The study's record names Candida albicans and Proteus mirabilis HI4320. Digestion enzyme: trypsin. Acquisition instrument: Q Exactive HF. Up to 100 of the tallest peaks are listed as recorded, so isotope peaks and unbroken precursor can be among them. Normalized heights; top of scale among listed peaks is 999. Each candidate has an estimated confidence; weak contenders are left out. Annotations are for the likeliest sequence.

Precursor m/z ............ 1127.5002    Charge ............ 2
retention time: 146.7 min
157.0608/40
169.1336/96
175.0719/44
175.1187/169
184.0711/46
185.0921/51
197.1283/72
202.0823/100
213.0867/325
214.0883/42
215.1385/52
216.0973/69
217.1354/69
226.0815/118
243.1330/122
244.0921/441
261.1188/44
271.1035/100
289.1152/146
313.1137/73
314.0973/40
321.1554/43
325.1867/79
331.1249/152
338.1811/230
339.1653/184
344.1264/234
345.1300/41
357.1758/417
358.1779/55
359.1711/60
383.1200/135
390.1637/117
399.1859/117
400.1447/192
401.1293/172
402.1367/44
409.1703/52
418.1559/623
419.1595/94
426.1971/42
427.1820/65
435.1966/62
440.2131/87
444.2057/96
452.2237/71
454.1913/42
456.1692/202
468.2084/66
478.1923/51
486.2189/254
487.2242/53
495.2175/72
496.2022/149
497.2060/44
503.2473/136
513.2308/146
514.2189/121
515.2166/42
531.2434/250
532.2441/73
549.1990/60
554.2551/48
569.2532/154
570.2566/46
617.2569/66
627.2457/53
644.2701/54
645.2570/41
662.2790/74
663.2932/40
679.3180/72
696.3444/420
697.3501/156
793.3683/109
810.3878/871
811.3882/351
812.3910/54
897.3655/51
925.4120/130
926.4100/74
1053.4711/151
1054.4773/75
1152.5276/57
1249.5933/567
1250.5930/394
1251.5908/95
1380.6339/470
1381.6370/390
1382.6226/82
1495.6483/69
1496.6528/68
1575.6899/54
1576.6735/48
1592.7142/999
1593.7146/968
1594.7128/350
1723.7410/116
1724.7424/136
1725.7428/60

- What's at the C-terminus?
  Arginine, symbol R.

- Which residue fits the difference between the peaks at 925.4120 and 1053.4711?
  The difference is 128.0591, which corresponds to glutamine (Q), residue mass 128.0586.

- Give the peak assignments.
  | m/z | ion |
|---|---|
| 175.12 | y1+ |
| 338.18 | y2+ |
| 452.22 | y3+ |
| 696.34 | y5+ |
| 810.39 | y6+ |
| 925.41 | y7+ |
| 1053.47 | y8+ |
| 1249.59 | y10+ |
| 1380.63 | y11+ |
| 1495.65 | y12+ |
| 1592.71 | y13+ |
| 1723.74 | y14+ |
| 175.07 | b2+ |
| 289.12 | b3+ |
| 418.16 | b4+ |
| 531.24 | b5+ |
| 662.28 | b6+ |
| 321.16 | y2-NH3+ |
| 435.20 | y3-NH3+ |
| 679.32 | y5-NH3+ |
| 793.37 | y6-NH3+ |
| 1575.69 | y13-NH3+ |
| 157.06 | b2-H2O+ |
| 271.10 | b3-H2O+ |
| 400.14 | b4-H2O+ |
| 401.13 | b4-NH3+ |
| 513.23 | b5-H2O+ |
| 644.27 | b6-H2O+ |
| 645.26 | b6-NH3+ |
| 261.12 | a3+ |
| 390.16 | a4+ |
| 503.25 | a5+ |
| 169.13 | PV-CO internal |
| 184.07 | SN-H2O internal |
| 185.09 | PD-CO internal |
| 197.13 | PV internal |
| 202.08 | SN internal |
| 213.09 | PD internal |
| 215.14 | EL-CO internal |
| 216.10 | NE-CO internal |
| 226.08 | NE-H2O internal |
| 243.13 | EL internal |
| 244.09 | NE internal |
| 313.11 | SNE-H2O internal |
| 325.19 | PVQ internal |
| 331.12 | SNE internal |
| 339.17 | NEL-H2O internal |
| 344.13 | MPD internal |
| 357.18 | NEL internal |
| 359.17 | NPF internal |
| 440.21 | PVQD internal |
| 444.21 | SNEL internal |
| 554.26 | PVQDN internal |
| 214.09 | PD internal 13C |
| 345.13 | MPD internal 13C |
| 358.18 | NEL internal 13C |
| 402.14 | b4-NH3+ 13C |
| 419.16 | b4+ 13C |
| 532.24 | b5+ 13C |
| 697.35 | y5+ 13C |
| 811.39 | y6+ 13C |
| 812.39 | y6+ 13C2 |
| 926.41 | y7+ 13C |
| 1054.48 | y8+ 13C |
| 1250.59 | y10+ 13C |
| 1251.59 | y10+ 13C2 |
| 1381.64 | y11+ 13C |
| 1496.65 | y12+ 13C |
| 1593.71 | y13+ 13C |
| 1594.71 | y13+ 13C2 |
| 1724.74 | y14+ 13C |
| 1725.74 | y14+ 13C2 |

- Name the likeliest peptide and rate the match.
  SSNELMPDMPVQDNPFNYR
Estimated probability: 99%

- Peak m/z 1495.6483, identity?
  The signal at m/z 1495.6483 is annotated y12+: the last 12 residues (DMPVQDNPFNYR), charge 1+.

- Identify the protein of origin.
  Z-ring associated protein G (PMI3667, B4EXL7, Proteus mirabilis), residues 80 to 98.

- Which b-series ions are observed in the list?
  b2, b3, b4, b5 and b6.